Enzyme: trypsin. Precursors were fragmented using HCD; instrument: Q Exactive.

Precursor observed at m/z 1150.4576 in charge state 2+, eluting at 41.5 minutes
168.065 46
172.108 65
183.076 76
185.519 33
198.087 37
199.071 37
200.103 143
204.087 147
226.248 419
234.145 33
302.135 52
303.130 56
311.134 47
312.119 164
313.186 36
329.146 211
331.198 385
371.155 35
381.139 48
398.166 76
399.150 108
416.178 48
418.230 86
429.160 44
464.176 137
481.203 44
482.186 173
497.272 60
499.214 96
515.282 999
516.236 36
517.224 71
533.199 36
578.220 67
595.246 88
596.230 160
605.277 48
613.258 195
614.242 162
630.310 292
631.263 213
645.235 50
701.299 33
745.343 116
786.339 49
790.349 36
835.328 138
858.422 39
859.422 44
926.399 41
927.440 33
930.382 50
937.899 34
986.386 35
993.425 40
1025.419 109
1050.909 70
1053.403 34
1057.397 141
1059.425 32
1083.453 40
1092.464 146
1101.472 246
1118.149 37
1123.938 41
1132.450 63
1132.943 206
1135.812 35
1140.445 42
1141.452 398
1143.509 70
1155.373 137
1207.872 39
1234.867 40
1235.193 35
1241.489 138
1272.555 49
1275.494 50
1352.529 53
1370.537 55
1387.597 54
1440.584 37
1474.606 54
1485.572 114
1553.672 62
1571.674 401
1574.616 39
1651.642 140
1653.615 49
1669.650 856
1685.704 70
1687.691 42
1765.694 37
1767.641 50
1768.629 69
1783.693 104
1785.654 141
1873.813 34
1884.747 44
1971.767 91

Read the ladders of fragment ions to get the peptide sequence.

The precursor ion at m/z 1150.4576 carries charge 2+, so its neutral mass is 2298.901 Da.

Take water plus a proton (19.018) as the start and read the y series from the C-terminus:
y2 234.145: +215.127 = a gap consistent with K + S
y3 331.198: +97.053 = P
y4 418.230: +87.032 = S
y5 515.282: +97.052 = P
y6 630.310: +115.028 = D
y7 745.343: +115.033 = D
y8 858.422: +113.079 = L/I
y9 1025.419: +166.997 = S(+79.97)
y10 1140.445: +115.026 = D
y11 1241.489: +101.044 = T
y12 1370.537: +129.048 = E
y13 1485.572: +115.035 = D
y15 1669.650: +184.078 = a gap consistent with P + S
y16 1783.693: +114.043 = N
y17 1884.747: +101.054 = T
y18 1971.767: +87.020 = S
Taking the last y ion from MH+ leaves 328.14 = a gap (residues unknown)

The b ladder begins at 1.007 (a proton) and is read from the N-terminus:
b2 200.103: +199.096 = a gap consistent with A + Q
b3 329.146: +129.043 = E
b4 416.178: +87.032 = S
b5 517.224: +101.046 = T
b6 631.263: +114.039 = N
b? 930.382: +299.119 = a gap (residues unknown)
b? 1059.425: +129.043 = E
b? 1275.494: +216.069 = a gap consistent with D + T, or E + S

Partial sequence: [199.096]ESTN[184.078]DETDS[Phospho]LDDPSP[215.127]. L is written for L/I.

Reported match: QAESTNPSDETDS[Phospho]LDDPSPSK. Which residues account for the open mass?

199.096: QA, 199.096 by calculation
184.078: PS, 184.085 by calculation
215.127: SK, 215.127 by calculation
The whole peptide comes to 2298.901 Da, against 2298.901 measured.

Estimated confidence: 99%
Ions assigned: y2 (234.145), y3 (331.198), y4 (418.230), y5 (515.282), y6 (630.310), y7 (745.343), y8 (858.422), y9 (1025.419), y10 (1140.445), y11 (1241.489), y12 (1370.537), y13 (1485.572), y15 (1669.650), y15(2+) (835.328), y16 (1783.693), y17 (1884.747), y18 (1971.767), y18(2+) (986.386), y19(2+) (1050.909), b2 (200.103), b3 (329.146), b4 (416.178), b5 (517.224), b6 (631.263), b9 (930.382), b10 (1059.425), b12 (1275.494), y3-18 (313.186), y5-18 (497.272), y9-98 (927.440), y11-98 (1143.509), y12-98 (1272.555), y12-18 (1352.529), y13-98 (1387.597), y15-98 (1571.674), y15-18 (1651.642), y15-98(2+) (786.339), y16-98 (1685.704), y16-18 (1765.694), b2-17 (183.076), b3-18 (311.134), b3-17 (312.119), b4-18 (398.166), b4-17 (399.150), b5-18 (499.214), b6-18 (613.258), b6-17 (614.242), a2 (172.108), precursor-98(2+) (1101.472), precursor-18(2+) (1141.452), internal STN (303.130), internal PSDE (429.160), internal PSDETD (645.235)